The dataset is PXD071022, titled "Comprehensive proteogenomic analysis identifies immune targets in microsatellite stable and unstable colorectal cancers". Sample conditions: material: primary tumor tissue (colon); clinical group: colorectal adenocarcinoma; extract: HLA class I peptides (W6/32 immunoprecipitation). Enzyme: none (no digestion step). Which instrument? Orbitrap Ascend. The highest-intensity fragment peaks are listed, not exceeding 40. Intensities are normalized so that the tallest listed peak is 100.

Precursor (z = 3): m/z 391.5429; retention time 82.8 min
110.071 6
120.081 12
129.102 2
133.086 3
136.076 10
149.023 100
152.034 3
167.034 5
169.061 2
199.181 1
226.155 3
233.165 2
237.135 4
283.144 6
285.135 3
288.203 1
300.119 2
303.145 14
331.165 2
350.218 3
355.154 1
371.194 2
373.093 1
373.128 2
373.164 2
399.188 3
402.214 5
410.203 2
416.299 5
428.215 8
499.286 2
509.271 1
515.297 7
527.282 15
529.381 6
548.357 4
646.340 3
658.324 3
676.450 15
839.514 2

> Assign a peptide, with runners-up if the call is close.
KPSDVMLVHF, probability 0.99

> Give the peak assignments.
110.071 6 H immonium
120.081 12 F immonium
129.102 2 ?
133.086 3 ?
136.076 10 ?
149.023 100 ?
152.034 3 ?
167.034 5 ?
169.061 2 ?
199.181 1 ?
226.155 3 b2
233.165 2 ?
237.135 4 ?
283.144 6 ?
285.135 3 y2-18
288.203 1 ?
300.119 2 internal PSD
303.145 14 y2
331.165 2 ?
350.218 3 internal LVH
355.154 1 ?
371.194 2 ?
373.093 1 ?
373.128 2 ?
373.164 2 ?
399.188 3 internal PSDV
402.214 5 y3
410.203 2 b4-18
416.299 5 ?
428.215 8 b4
499.286 2 a5
509.271 1 b5-18
515.297 7 y4
527.282 15 b5
529.381 6 ?
548.357 4 ?
646.340 3 y5
658.324 3 b6
676.450 15 ?
839.514 2 ?

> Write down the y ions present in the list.
y2, y3, y4 and y5.